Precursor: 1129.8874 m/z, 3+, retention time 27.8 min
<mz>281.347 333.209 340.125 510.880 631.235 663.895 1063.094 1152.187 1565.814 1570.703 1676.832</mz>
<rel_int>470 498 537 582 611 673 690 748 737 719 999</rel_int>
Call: DSHHAAQHGMELGVKIPTINTNYYSFLDTK
Assignment confidence: possible, 60%
Labelled peaks:
340.125 b3
1570.703 b28++
1676.832 y14

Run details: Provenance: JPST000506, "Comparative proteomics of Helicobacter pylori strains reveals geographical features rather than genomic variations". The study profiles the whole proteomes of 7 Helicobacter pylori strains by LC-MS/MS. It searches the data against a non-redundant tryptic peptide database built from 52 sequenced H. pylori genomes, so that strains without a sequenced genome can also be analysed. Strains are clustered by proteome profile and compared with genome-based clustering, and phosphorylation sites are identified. The sample: organism: Helicobacter pylori. Proteins were cut into peptides with trypsin.